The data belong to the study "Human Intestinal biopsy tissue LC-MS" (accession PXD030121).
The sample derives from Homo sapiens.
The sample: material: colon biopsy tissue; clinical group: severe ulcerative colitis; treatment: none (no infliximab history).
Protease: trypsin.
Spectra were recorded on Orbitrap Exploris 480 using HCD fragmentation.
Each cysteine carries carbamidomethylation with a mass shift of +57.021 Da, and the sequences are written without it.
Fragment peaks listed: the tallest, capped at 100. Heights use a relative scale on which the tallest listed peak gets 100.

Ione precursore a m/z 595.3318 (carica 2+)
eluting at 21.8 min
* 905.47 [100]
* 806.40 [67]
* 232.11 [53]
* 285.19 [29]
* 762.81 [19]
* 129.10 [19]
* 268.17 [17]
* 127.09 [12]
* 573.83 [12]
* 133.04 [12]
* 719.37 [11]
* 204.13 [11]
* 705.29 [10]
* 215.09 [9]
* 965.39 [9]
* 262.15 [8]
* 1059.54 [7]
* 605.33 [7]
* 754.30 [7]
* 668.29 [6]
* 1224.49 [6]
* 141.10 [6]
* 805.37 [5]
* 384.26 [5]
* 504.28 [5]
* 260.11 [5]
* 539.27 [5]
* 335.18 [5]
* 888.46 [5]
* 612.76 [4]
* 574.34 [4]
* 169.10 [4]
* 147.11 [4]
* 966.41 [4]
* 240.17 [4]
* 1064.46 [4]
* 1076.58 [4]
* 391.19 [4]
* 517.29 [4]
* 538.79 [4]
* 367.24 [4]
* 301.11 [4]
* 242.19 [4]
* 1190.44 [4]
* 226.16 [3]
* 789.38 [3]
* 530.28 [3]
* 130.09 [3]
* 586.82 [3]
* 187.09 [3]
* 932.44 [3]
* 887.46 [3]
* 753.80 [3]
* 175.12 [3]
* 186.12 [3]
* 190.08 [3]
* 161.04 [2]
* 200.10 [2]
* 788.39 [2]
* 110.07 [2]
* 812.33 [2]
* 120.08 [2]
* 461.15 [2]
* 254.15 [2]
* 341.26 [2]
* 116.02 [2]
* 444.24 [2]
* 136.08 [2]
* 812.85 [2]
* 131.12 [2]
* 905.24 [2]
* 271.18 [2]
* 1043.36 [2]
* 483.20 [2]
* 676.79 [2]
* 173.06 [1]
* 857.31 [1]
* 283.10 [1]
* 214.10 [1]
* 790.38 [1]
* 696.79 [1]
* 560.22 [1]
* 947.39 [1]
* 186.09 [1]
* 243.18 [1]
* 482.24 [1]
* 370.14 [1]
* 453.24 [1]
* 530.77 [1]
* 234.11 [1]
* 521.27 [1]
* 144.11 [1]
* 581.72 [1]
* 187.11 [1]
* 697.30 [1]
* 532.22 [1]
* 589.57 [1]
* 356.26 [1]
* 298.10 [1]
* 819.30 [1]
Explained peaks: 175.12 = y1 +R, 262.15 = y2 +S, 391.19 = y3 +E, 504.28 = y4 +L, 605.33 = y5 +T, 719.37 = y6 +N, 806.40 = y7 +S, 905.47 = y8 +V, 453.24 = y8²⁺, 1076.58 = y9 +K[Carbamyl], 538.79 = y9²⁺, 285.19 = b2 +IK[Carbamyl], 384.26 = b3 +V, 788.39 = y7-H2O, 789.38 = y7-NH3, 887.46 = y8-H2O, 444.24 = y8-H2O²⁺, 1059.54 = y9-NH3, 530.28 = y9-NH3²⁺, 268.17 = b2-NH3, 367.24 = b3-NH3, 356.26 = a3, 586.82 = parent-NH3²⁺, 169.10 = int(VS-H2O), 187.11 = int(VS), 243.18 = int(K[Carbamyl]V-CO), 271.18 = int(K[Carbamyl]V)
What it could be:
1. IK[Carbamyl]VSNTLESR: 90%
Mass error: +2.3 ppm | Explained intensity: 48% | Backbone bonds with an ion: 9 of 9 | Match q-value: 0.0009 | Measured neutral mass: 1188.649 Da | Order not fixed by the main ion series: none